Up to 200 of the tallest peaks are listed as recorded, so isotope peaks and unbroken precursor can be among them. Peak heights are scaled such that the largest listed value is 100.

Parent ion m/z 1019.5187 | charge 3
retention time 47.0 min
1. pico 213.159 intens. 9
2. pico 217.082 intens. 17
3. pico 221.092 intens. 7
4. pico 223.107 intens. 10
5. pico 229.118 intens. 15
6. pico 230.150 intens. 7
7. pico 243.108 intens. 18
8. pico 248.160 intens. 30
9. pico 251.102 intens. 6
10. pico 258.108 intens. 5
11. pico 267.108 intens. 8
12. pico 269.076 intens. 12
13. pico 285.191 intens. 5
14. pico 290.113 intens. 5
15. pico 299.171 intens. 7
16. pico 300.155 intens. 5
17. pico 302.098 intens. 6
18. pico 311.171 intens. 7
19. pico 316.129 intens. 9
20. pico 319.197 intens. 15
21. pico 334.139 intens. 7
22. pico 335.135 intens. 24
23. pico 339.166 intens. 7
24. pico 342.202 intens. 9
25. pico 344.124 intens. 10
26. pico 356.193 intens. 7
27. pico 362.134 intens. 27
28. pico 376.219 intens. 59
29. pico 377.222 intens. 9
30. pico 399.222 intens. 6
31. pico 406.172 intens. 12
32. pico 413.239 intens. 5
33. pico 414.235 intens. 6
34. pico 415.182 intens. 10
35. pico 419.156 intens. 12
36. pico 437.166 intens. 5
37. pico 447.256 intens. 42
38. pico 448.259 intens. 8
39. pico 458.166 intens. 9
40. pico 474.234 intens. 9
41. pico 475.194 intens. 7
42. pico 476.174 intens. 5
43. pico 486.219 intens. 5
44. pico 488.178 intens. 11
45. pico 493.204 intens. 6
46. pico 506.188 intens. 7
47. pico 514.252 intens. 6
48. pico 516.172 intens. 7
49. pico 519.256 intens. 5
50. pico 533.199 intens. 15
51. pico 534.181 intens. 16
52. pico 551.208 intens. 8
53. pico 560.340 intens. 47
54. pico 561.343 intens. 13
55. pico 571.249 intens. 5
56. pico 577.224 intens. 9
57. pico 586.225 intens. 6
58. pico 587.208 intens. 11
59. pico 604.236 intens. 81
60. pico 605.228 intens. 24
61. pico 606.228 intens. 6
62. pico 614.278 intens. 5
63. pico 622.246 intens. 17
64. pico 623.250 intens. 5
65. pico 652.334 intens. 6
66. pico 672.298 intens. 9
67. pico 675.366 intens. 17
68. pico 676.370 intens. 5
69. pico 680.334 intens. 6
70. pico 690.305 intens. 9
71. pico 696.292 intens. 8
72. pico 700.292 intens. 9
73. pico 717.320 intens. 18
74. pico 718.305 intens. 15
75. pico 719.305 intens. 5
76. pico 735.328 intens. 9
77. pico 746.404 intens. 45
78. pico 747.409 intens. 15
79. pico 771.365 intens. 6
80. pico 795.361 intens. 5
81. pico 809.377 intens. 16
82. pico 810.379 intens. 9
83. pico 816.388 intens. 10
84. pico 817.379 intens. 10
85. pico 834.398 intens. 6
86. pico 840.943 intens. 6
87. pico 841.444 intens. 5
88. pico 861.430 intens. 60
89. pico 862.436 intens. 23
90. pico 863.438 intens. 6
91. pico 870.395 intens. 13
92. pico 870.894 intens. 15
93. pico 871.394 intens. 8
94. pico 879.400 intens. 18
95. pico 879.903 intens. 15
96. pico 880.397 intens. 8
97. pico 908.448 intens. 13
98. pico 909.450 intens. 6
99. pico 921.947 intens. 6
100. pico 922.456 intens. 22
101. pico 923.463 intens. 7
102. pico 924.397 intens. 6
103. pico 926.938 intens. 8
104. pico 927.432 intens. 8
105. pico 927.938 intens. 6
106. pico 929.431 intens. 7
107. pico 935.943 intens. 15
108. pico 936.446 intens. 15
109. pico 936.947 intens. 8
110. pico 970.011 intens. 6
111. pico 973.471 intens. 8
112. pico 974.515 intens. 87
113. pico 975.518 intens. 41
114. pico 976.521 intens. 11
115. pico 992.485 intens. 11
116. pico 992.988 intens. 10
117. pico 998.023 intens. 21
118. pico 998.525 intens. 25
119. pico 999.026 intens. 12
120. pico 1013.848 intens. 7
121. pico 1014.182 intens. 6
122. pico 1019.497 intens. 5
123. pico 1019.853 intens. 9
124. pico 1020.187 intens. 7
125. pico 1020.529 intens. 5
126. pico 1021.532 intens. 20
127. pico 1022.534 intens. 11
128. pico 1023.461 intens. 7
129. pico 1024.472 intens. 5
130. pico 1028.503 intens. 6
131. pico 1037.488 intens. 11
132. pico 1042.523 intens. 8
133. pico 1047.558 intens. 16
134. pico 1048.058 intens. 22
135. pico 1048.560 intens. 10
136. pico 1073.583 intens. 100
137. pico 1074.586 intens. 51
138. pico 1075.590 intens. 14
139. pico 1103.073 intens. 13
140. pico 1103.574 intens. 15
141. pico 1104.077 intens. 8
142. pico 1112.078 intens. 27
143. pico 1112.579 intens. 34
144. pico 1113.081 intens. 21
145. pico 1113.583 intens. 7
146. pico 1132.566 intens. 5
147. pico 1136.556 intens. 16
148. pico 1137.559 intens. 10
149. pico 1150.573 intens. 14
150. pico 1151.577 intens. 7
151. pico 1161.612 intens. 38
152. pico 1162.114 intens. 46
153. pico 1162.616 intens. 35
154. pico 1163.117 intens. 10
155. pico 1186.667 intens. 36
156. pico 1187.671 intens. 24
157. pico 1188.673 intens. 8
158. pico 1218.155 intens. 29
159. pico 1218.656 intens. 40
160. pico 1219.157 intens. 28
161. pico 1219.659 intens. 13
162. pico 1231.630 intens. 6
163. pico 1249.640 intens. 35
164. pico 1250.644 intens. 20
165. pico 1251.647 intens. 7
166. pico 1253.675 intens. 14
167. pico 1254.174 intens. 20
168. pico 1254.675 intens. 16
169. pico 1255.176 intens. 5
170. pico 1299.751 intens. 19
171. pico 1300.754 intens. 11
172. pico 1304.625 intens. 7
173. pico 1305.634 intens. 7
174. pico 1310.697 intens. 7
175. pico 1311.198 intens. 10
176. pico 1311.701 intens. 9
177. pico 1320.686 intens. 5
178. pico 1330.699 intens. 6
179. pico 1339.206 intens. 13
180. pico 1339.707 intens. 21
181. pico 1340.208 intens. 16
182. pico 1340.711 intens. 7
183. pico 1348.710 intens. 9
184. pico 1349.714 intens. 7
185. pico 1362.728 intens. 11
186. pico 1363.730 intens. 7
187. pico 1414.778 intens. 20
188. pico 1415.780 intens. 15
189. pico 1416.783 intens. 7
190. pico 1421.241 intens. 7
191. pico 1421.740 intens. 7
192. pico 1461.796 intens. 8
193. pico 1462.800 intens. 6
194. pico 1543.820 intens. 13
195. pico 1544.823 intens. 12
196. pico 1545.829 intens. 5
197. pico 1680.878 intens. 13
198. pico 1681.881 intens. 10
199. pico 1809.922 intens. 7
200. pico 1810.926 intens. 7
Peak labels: {"248.160": "y2 +TK", "319.197": "y3 +A", "376.219": "y4 +G", "447.256": "y5 +A", "560.340": "y6 +L", "675.366": "y7 +D", "746.404": "y8 +A", "861.430": "y9 +D", "974.515": "y10 +L", "1073.583": "y11 +V", "1186.667": "y12 +I", "1299.751": "y13 +L", "1414.778": "y14 +D", "1543.820": "y15 +E", "1680.878": "y16 +H", "840.943": "y16^2", "1809.922": "y17 +E", "998.023": "y19^2 +GK", "1047.558": "y20^2 +V", "1112.078": "y21^2 +E", "1161.612": "y22^2 +V", "1218.155": "y23^2 +L", "1253.675": "y24^2 +A", "1310.697": "y25^2 +N", "1339.206": "y26^2 +G", "217.082": "b2 +ES", "437.166": "b4 +YG", "551.208": "b5 +N", "622.246": "b6 +A", "735.328": "b7 +L", "834.398": "b8 +V", "879.400": "b16^2", "935.943": "b17^2 +L", "992.485": "b18^2 +I", "230.150": "y2-H2O", "1103.073": "y21-H2O^2", "1330.699": "y26-NH3^2", "362.134": "b3-H2O", "419.156": "b4-H2O", "533.199": "b5-H2O", "534.181": "b5-NH3", "604.236": "b6-H2O", "717.320": "b7-H2O", "718.305": "b7-NH3", "816.388": "b8-H2O", "817.379": "b8-NH3", "870.395": "b16-H2O^2", "926.938": "b17-H2O^2", "1013.848": "prec-NH3^3", "213.159": "internal-LV", "221.092": "internal-YG", "223.107": "internal-SY-CO", "229.118": "internal-VE", "243.108": "internal-GNA", "251.102": "internal-SY", "267.108": "internal-EH", "285.191": "internal-VGK", "299.171": "internal-NAL", "300.155": "internal-LDA", "302.098": "internal-DAD", "335.135": "internal-YGN", "342.202": "internal-LVE", "356.193": "internal-GNAL", "399.222": "internal-VLDA", "406.172": "internal-YGNA", "413.239": "internal-ALVE", "414.235": "internal-EVGK", "415.182": "internal-LDAD", "377.222": "y4+i", "448.259": "y5+i", "561.343": "y6+i", "623.250": "b6+i", "676.370": "y7+i", "719.305": "b7-NH3+i", "747.409": "y8+i", "841.444": "y16^2+i", "862.436": "y9+i", "863.438": "y9+2i", "870.894": "b16-H2O^2+i", "871.394": "b16-H2O^2+2i", "879.903": "b16^2+i", "880.397": "b16^2+2i", "927.432": "b17-H2O^2+i", "927.938": "b17-H2O^2+2i", "936.446": "b17^2+i", "936.947": "b17^2+2i", "975.518": "y10+i", "976.521": "y10+2i", "992.988": "b18^2+i", "998.525": "y19^2+i", "999.026": "y19^2+2i", "1014.182": "prec-NH3^3+i", "1048.058": "y20^2+i", "1048.560": "y20^2+2i", "1074.586": "y11+i", "1075.590": "y11+2i", "1103.574": "y21-H2O^2+i", "1104.077": "y21-H2O^2+2i", "1112.579": "y21^2+i", "1113.081": "y21^2+2i", "1113.583": "y21^2+3i", "1162.114": "y22^2+i", "1162.616": "y22^2+2i", "1163.117": "y22^2+3i", "1187.671": "y12+i", "1188.673": "y12+2i", "1218.656": "y23^2+i", "1219.157": "y23^2+2i", "1219.659": "y23^2+3i", "1254.174": "y24^2+i", "1254.675": "y24^2+2i", "1255.176": "y24^2+3i", "1300.754": "y13+i", "1311.198": "y25^2+i", "1311.701": "y25^2+2i", "1339.707": "y26^2+i", "1340.208": "y26^2+2i", "1340.711": "y26^2+3i", "1415.780": "y14+i", "1416.783": "y14+2i", "1544.823": "y15+i", "1545.829": "y15+2i", "1681.881": "y16+i", "1810.926": "y17+i"}
Best match: ESYGNALVEVGKEHEDLIVLDADLAGATK
ID confidence: 99%
PTMs: none; Molecular formula: C133H214N34O48; Theoretical neutral mass: 3055.5350 Da; Explained intensity: 76%; Bond coverage: 25 of 28; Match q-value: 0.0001; From protein: 1-deoxy-D-xylulose-5-phosphate synthase (dxs_1, C7GFA2); Location: 11-39; Measured neutral mass: 3055.534 Da; Order not fixed by the main ion series: E1-S2, G11-K12, T28-K29
Looks chimeric with: FLHVSTDEVYGSLEDDGTYFYETTPYAPHSPYSASK (4+, m/z 1019.21): y6 652.334, b8 929.431, y9 973.471, b9 1028.503, y12 1304.625

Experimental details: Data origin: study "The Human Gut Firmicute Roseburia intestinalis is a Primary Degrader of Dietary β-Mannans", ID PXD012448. The sample was sourced from Roseburia intestinalis L1-82. Sample details: strain: L1-82; genome: PRJNA30005; medium: YCFA with 0.5% glucose; time: mid-exponential phase. Proteolytic enzyme: trypsin. The mass spectrometer used was Q Exactive, with HCD as the fragmentation method.